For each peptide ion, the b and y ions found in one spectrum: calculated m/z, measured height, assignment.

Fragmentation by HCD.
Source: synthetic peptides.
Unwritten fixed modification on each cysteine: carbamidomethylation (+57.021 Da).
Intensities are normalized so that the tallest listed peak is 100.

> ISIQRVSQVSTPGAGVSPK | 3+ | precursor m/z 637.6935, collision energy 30
147.113 ... 11 y_1
201.123 ... 23 b_2
244.166 ... 13 y_2
331.198 ... 10 y_3
356.703 ... 60 y_8++
407.227 ... 11 y_9++
456.767 ... 13 b_8++
487.287 ... 4 y_5
500.277 ... 3 y_11++
506.301 ... 6 b_9++
549.817 ... 5 b_10++
558.325 ... 4 y_6
598.367 ... 4 b_5
600.341 ... 2 b_11++
615.346 ... 18 y_7
697.436 ... 6 b_6
712.399 ... 100 y_8
735.407 ... 4 y_15++
741.407 ... 2 b_15++
784.468 ... 6 b_7
799.436 ... 16 y_16++
813.446 ... 17 y_9
855.979 ... 16 y_17++
899.495 ... 26 y_18++
900.479 ... 38 y_10
912.526 ... 22 b_8
999.547 ... 9 y_11
1011.595 ... 11 b_9
1098.627 ... 5 b_10
1199.674 ... 10 b_11

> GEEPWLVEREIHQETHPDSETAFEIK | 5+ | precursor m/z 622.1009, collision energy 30
147.113 ... 43 y_1
187.071 ... 100 b_2
260.197 ... 48 y_2
316.114 ... 5 b_3
389.239 ... 5 y_3
536.308 ... 17 y_4
568.777 ... 65 y_10++
590.276 ... 8 y_15+++
607.345 ... 8 y_5
687.830 ... 6 y_12++
708.393 ... 16 y_6
723.019 ... 9 y_18+++
766.033 ... 23 y_19+++
799.056 ... 25 y_20+++
816.381 ... 18 y_14++
836.750 ... 32 y_21+++
837.435 ... 51 y_7
898.777 ... 20 y_22+++
924.467 ... 32 y_8
1039.494 ... 20 y_9
1136.547 ... 25 y_10

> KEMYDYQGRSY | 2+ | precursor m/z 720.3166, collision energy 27
182.081 ... 2 y_1
258.145 ... 13 b_2
269.113 ... 4 y_2
389.185 ... 16 b_3
425.214 ... 2 y_3
482.236 ... 19 y_4
552.249 ... 11 b_4
586.264 ... 10 b_9++
591.748 ... 1 y_9++
610.294 ... 18 y_5
629.780 ... 7 b_10++
667.276 ... 21 b_5
773.358 ... 64 y_6
830.339 ... 5 b_6
888.385 ... 55 y_7
958.398 ... 5 b_7
1015.419 ... 1 b_8
1051.448 ... 68 y_8
1182.488 ... 100 y_9
1311.531 ... 72 y_10

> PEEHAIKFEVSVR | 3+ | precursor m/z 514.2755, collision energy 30
175.119 ... 23 y_1
227.103 ... 33 b_2
247.106 ... 3 b_4++
282.624 ... 8 b_5++
339.166 ... 4 b_6++
356.145 ... 11 b_3
361.219 ... 25 y_3
368.703 ... 8 y_6++
403.214 ... 16 b_7++
432.751 ... 33 y_7++
460.288 ... 49 y_4
476.748 ... 17 b_8++
489.293 ... 2 y_8++
493.204 ... 14 b_4
524.811 ... 9 y_9++
541.269 ... 10 b_9++
564.241 ... 66 b_5
589.330 ... 69 y_5
593.341 ... 34 y_10++
657.862 ... 42 y_11++
677.325 ... 43 b_6
722.383 ... 51 y_12++
736.399 ... 100 y_6
805.420 ... 4 b_7
864.494 ... 37 y_7
977.578 ... 14 y_8
1048.615 ... 10 y_9

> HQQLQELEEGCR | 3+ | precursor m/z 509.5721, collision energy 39
175.119 ... 100 y_1
266.125 ... 46 b_2
392.171 ... 48 y_3
394.183 ... 58 b_3
507.267 ... 43 b_4
521.214 ... 53 y_4
635.326 ... 27 b_5
650.256 ... 43 y_5
763.340 ... 14 y_6
764.369 ... 24 b_6
892.383 ... 14 y_7

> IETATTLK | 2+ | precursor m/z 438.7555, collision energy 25
147.113 ... 4 y_1
243.134 ... 45 b_2
260.197 ... 4 y_2
317.692 ... 1 y_6++
344.182 ... 3 b_3
361.245 ... 5 y_3
382.213 ... 1 y_7++
415.219 ... 1 b_4
462.292 ... 7 y_4
533.329 ... 9 y_5
617.314 ... 1 b_6
634.377 ... 100 y_6
763.420 ... 38 y_7

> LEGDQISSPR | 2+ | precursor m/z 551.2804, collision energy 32
175.119 ... 2 y_1
243.134 ... 34 b_2
272.172 ... 10 y_2
300.155 ... 5 b_3
344.193 ... 1 y_6++
359.204 ... 12 y_3
401.706 ... 1 y_7++
415.182 ... 5 b_4
430.217 ... 1 y_8++
446.236 ... 55 y_4
494.738 ... 1 y_9++
543.241 ... 4 b_5
559.320 ... 28 y_5
656.325 ... 1 b_6
687.378 ... 28 y_6
743.357 ... 1 b_7
802.405 ... 9 y_7
830.389 ... 1 b_8
859.427 ... 100 y_8
988.469 ... 23 y_9

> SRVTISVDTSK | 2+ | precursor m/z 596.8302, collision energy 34
147.113 ... 29 y_1
234.145 ... 37 y_2
244.140 ... 5 b_2
322.690 ... 2 b_6++
335.193 ... 33 y_3
343.209 ... 1 b_3
372.224 ... 1 b_7++
429.738 ... 1 b_8++
444.257 ... 5 b_4
450.219 ... 10 y_4
480.261 ... 2 b_9++
549.288 ... 3 y_5
557.341 ... 13 b_5
636.320 ... 8 y_6
644.373 ... 24 b_6
743.441 ... 17 b_7
749.404 ... 3 y_7
850.452 ... 5 y_8
858.468 ... 100 b_8
949.520 ... 6 y_9
959.516 ... 17 b_9
1046.548 ... 12 b_10

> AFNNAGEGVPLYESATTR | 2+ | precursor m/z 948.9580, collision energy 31
175.119 ... 7 y_1
219.113 ... 4 b_2
333.156 ... 3 b_3
377.214 ... 2 y_3
447.199 ... 3 b_4
448.251 ... 2 y_4
518.236 ... 8 b_5
535.283 ... 9 y_5
664.326 ... 5 y_6
761.321 ... 2 b_8
827.389 ... 6 y_7
860.390 ... 2 b_9
940.473 ... 2 y_8
1037.526 ... 100 y_9
1136.595 ... 5 y_10
1193.616 ... 27 y_11
1322.659 ... 6 y_12
1379.680 ... 29 y_13
1450.717 ... 9 y_14
1564.760 ... 3 y_15